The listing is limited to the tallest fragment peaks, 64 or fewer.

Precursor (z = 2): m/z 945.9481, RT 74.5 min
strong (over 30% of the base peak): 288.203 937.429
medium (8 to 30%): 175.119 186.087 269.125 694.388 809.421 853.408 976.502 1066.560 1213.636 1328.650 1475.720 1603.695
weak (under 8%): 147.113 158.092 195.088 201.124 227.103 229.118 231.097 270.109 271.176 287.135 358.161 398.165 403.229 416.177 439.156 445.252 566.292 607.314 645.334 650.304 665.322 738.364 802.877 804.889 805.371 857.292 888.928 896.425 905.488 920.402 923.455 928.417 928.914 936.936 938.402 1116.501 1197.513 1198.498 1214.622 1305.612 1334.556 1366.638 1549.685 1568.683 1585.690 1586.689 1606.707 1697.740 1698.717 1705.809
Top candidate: NATEFDFEKDKYDIR
Chance of being right: 0.99
Next best: n/a
Molecular formula: C84H123N21O29
Calculated mass: 1889.8796 Da
Explained intensity: 78%
From protein: MORC family CW-type zinc finger protein 3 (MORC3, Q14149)
Protein positions: 206-220
Order not shown by the fragments: E8-K9
Assignments:
* 175.119 = y1 +R
* 288.203 = y2 +I
* 403.229 = y3 +D
* 566.292 = y4 +Y
* 694.388 = y5 +K
* 809.421 = y6 +D
* 1066.560 = y8 +EK
* 1213.636 = y9 +F
* 607.314 = y9++
* 1328.650 = y10 +D
* 1475.720 = y11 +F
* 738.364 = y11++
* 802.877 = y12++ +E
* 1705.809 = y13 +T
* 853.408 = y13++
* 888.928 = y14++ +A
* 186.087 = b2 +NA
* 287.135 = b3 +T
* 416.177 = b4 +E
* 1197.513 = b10
* 1603.695 = b13 +KYD
* 271.176 = y2-NH3
* 269.125 = b3-H2O
* 270.109 = b3-NH3
* 398.165 = b4-H2O
* 1585.690 = b13-H2O
* 158.092 = a2
* 936.936 = precursor-H2O++
* 937.429 = precursor-NH3++
* 201.124 = int. DI-CO
* 229.118 = int. DI
* 231.097 = int. TE
* 1586.689 = b13-H2O M+1

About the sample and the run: The biological material was derived from Homo sapiens. Recorded for this sample: material: peripheral blood mononuclear cell nuclear extract; treatment: none (nuclear proteome); extract: nuclear extract, FASP digest; method: label-free, SAX fractionation; fraction: SAX pH 3. The protease here was trypsin. MS2 fragmentation method: HCD.